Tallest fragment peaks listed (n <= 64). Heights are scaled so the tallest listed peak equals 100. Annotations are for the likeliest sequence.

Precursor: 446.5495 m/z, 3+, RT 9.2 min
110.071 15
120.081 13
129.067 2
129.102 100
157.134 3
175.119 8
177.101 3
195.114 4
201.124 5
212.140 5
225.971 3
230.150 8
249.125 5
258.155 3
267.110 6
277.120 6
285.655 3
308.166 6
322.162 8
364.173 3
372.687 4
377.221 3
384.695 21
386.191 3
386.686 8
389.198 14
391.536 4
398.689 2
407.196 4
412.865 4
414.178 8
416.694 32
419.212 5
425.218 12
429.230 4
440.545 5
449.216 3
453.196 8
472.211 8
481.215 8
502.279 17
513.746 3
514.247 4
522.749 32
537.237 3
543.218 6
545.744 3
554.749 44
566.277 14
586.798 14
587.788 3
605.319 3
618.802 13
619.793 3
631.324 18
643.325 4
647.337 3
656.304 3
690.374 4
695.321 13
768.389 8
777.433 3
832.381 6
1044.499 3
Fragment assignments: 110.071: imm(H) | 120.081: imm(F) | 175.119: y1 | 212.140: b2-H2O | 230.150: b2 | 322.162: b5^2 | 377.221: b3 | 384.695: y6-CH4SO^2 | 386.686: b6^2 | 389.198: y3-CH4SO | 412.865: y9^3 | 414.178: internal FEH | 416.694: y6^2 | 425.218: prec-CH4SO^3 | 440.545: prec-H2O^3 | 449.216: y7-CH4SO^2 | 453.196: y3 | 472.211: y7-H2O^2 | 481.215: y7^2 | 502.279: y4-CH4SO | 522.749: y8-CH4SO^2 | 543.218: internal FEHE | 545.744: y8-H2O^2 | 554.749: y8^2 | 566.277: y4 | 586.798: y9-CH4SO^2 | 618.802: y9^2 | 631.324: y5-CH4SO | 643.325: b5 | 695.321: y5 | 832.381: y6 | 1044.499: y8-CH4SO
Proposed peptide: TKFEHELM(ox)MR
Probability: 0.60
Other possibilities: TKFEHELMM(ox)R - 0.40
Same sequence; the site is what is uncertain.
Measured neutral mass: 1336.627 Da

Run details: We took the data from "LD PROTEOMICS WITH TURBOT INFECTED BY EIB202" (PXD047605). Sample source (organism): Scophthalmus maximus. Sample details: material: liver lipid droplets; time: 48 hours post-injection; treatment: PBS injection (control). The proteins were cleaved with trypsin. The instrument in this experiment was Q Exactive HF; ions were fragmented by HCD.